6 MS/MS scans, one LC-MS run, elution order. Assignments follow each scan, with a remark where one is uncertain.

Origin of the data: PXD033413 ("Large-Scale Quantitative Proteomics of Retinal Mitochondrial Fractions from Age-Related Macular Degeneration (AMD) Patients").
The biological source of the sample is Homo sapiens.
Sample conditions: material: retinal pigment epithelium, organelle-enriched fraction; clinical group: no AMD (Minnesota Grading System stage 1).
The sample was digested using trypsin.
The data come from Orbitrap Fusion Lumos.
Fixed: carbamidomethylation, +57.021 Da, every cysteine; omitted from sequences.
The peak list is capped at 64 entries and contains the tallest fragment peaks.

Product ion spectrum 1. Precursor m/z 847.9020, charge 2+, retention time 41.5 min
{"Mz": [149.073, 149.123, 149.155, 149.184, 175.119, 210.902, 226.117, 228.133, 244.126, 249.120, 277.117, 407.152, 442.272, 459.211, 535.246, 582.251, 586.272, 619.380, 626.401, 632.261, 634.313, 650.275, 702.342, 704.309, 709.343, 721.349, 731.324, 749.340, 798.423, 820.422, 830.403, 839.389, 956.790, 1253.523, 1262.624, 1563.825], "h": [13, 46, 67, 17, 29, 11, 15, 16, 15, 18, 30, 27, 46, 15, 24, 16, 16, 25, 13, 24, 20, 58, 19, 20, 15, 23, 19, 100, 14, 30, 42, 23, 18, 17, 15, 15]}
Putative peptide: not identified

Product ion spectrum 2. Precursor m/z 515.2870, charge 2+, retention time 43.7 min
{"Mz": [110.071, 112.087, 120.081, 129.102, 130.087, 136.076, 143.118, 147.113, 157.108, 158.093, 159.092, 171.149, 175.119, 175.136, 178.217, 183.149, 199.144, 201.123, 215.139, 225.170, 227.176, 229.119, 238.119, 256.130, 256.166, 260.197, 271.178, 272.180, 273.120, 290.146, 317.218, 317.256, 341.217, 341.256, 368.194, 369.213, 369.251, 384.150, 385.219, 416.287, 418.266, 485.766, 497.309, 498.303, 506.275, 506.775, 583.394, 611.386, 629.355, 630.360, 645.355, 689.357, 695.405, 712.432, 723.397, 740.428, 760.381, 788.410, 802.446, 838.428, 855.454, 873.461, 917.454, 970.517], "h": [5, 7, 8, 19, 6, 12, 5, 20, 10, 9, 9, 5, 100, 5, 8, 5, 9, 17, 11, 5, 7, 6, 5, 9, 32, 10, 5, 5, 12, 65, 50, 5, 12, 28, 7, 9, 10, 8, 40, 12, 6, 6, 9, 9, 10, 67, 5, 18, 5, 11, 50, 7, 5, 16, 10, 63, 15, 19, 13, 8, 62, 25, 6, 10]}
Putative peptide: unknown

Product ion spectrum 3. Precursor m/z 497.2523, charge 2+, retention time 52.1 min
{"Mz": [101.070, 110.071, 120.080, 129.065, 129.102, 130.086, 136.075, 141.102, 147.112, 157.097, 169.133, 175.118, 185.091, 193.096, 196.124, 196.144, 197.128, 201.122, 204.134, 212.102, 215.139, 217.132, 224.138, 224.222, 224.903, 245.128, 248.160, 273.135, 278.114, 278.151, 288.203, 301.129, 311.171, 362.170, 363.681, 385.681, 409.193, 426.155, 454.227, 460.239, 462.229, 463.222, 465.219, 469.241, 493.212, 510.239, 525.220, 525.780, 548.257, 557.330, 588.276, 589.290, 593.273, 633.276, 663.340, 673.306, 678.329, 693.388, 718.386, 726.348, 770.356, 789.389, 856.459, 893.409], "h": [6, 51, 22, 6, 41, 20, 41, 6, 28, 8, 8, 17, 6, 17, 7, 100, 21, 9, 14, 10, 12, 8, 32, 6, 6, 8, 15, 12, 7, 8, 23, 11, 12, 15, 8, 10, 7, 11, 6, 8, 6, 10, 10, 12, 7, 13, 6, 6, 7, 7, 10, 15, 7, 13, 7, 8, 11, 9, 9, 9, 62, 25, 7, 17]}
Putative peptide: no confident match

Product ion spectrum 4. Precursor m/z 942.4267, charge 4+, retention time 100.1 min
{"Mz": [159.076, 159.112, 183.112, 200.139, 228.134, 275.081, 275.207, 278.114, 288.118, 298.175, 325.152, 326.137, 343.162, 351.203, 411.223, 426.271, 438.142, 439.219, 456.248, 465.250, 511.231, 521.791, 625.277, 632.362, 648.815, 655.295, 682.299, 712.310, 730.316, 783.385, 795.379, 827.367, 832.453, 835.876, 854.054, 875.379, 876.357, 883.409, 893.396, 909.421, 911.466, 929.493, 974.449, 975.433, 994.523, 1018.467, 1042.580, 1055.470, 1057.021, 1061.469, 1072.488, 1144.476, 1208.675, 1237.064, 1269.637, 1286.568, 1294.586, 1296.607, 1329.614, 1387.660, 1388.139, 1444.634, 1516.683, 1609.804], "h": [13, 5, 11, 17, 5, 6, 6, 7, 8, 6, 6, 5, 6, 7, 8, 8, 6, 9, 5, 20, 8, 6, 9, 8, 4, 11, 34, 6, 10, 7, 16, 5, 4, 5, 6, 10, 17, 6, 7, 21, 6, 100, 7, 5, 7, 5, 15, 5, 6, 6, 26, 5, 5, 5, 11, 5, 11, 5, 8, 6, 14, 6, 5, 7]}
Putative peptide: unidentified

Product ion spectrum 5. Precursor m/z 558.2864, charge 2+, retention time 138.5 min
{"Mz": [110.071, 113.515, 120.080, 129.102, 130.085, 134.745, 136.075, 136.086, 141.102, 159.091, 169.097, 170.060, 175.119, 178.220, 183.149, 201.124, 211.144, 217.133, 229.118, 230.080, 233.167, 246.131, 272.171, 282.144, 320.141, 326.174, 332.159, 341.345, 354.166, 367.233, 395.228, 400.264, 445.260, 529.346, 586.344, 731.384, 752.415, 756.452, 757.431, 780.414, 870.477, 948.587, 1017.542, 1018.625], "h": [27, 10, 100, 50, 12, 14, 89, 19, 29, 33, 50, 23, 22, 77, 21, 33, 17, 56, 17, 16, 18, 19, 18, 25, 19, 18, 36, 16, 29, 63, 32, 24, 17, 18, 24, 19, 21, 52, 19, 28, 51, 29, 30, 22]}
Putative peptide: unknown

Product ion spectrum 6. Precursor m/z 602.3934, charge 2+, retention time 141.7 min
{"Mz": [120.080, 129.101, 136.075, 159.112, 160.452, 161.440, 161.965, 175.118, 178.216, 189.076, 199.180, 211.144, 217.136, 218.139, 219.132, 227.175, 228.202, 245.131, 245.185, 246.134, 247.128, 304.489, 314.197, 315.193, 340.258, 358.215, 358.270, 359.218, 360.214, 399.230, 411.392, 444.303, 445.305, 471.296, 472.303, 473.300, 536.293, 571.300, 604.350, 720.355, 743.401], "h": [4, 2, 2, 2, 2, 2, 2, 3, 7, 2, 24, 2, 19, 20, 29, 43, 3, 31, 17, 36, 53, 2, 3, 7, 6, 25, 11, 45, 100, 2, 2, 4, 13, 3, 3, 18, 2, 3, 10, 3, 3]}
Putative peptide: unidentified